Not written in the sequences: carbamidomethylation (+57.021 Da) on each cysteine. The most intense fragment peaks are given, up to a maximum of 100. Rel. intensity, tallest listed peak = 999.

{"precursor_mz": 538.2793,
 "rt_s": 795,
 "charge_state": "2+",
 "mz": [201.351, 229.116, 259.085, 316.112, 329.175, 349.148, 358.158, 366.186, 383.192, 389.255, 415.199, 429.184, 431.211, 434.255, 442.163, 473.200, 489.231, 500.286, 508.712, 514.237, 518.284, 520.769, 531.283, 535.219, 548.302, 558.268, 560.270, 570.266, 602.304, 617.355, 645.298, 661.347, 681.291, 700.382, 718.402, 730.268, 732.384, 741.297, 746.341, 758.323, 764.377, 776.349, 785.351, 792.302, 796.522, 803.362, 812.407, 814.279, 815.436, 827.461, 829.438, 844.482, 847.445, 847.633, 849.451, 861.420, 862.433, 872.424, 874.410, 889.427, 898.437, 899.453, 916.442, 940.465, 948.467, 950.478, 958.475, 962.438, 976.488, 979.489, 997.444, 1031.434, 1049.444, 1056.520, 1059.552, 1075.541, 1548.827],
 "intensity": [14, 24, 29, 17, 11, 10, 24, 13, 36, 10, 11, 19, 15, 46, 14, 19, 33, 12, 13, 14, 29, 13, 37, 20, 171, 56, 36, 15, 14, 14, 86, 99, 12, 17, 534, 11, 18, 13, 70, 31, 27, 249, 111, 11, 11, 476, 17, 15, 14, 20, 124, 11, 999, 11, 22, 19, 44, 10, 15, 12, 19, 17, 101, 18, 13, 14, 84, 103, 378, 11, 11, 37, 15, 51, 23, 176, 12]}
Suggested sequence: VEEGINSSLK (confidence 99%)
Calculated monoisotopic mass: 1074.5557 Da | Precursor mass error: -10.8 ppm | Share of listed intensity explained: 48% | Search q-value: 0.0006 | Precursor neutral mass: 1074.544 Da | Stretches of unproven order: G4-I5, S7-K10
Peak identities: b2 = 229.116; EEG internal = 316.112; b3 = 358.158; y4 = 434.255; y5 = 548.302; y7 = 718.402; y8-H2O = 829.438; y8 = 847.445; y9-H2O = 958.475; y9 = 976.488

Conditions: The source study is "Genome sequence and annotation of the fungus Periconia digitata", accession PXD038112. Organism of origin: Periconia digitata. Recorded for this sample: strain: Y3 (CNCM I-4278); material: mycelium. Proteolysis: trypsin. Spectrometer: timsTOF Pro.